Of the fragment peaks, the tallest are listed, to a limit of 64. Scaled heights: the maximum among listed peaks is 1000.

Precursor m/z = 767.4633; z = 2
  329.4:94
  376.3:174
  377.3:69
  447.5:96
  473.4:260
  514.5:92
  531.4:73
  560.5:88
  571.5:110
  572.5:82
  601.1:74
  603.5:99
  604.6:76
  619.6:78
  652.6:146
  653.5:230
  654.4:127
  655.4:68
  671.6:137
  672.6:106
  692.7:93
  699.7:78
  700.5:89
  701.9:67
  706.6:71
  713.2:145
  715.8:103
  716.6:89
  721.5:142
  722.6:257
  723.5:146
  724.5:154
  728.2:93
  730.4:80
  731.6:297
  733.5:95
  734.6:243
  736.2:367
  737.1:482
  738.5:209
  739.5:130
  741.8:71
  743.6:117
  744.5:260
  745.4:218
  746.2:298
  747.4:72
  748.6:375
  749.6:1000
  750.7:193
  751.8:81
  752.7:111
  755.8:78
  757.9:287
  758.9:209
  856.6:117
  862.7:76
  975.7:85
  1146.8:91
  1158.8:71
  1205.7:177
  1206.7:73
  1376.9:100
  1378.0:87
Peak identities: 1205.7 = y11; 856.6 = b6; 743.6 = b5; 603.5 = y11++; 329.4 = b1; 975.7 = y9; 862.7 = y8; 1206.7 = y11 13C
First choice: (+229.16)-VTELALFGSVLR
Confidence in the match: 90%
Competing matches: nothing close
Mods: a TMT 6/10/11-plex tag on the N-terminus
Calculated mass: 1532.9129 Da
Precursor mass error: -0.6 ppm
Explained intensity: 8%
Backbone bonds with an ion: 5 of 11
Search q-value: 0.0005
Measured neutral mass: 1532.912 Da
Order taken from the database: T2-E3, F7-R12

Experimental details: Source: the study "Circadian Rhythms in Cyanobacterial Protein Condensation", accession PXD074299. This one is from Synechococcus elongatus PCC 7942 = FACHB-805. Sample conditions: strain: PCC 7942; time: dusk; extract: insoluble pellet fraction. The proteins were cleaved with trypsin. Run on Orbitrap Fusion Lumos, fragmented with CID. Fragment tolerance: 0.5 m/z.